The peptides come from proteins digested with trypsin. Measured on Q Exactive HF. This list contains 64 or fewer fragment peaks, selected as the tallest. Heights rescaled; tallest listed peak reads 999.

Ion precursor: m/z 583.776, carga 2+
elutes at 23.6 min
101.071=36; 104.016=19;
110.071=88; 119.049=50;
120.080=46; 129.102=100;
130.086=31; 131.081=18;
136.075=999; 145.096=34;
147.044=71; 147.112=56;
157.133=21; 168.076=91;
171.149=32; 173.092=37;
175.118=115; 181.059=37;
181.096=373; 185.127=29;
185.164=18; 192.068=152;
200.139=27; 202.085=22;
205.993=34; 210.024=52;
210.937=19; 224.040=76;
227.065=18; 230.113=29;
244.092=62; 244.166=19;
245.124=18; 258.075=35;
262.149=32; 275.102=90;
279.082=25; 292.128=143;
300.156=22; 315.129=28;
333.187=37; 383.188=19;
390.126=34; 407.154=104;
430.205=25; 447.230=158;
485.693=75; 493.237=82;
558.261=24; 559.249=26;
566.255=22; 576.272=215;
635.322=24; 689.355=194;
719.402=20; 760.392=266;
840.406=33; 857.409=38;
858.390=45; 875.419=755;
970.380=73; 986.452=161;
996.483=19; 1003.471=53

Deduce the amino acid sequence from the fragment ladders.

The precursor at m/z 583.776 with charge 2+ has a neutral mass of 1165.537 Da.

The y-ion series, read from the C-terminus, with a start of 19.018 (water plus a proton):
y1 175.118: +156.100 = R
y2 262.149: +87.031 = S
y3 333.187: +71.038 = A
y4 447.230: +114.043 = N
y5 576.272: +129.042 = E
y6 689.355: +113.083 = L/I
y7 760.392: +71.037 = A
y8 875.419: +115.027 = D
y9 1003.471: +128.052 = Q
Step from the final y ion to the whole peptide (MH+): 163.07 = Y

The b series goes from the N-terminus, and its starting value is a proton (1.007):
b2 292.128: +291.121 = a gap, perhaps Q + Y
b3 407.154: +115.026 = D

YQDALENASR, calculated mass 1165.536 Da, is the peptide that was matched. The steps do not tell L from I, so the letters chosen there are not shown by the ladders.

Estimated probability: 0.99
Assignments:
175.118,y1 +R
262.149,y2 +S
333.187,y3 +A
447.230,y4 +N
576.272,y5 +E
689.355,y6 +L
760.392,y7 +A
875.419,y8 +D
1003.471,y9 +Q
292.128,b2 +YQ
407.154,b3 +D
245.124,y2-17
430.205,y4-17
558.261,y5-18
559.249,y5-17
857.409,y8-18
858.390,y8-17
986.452,y9-17
493.237,y9-18^2
275.102,b2-17
390.126,b3-17
157.133,internal-AL-28
185.127,internal-AL
244.092,internal-QD
300.156,internal-DAL
315.129,internal-QDA
101.071,imm Q
136.075,imm Y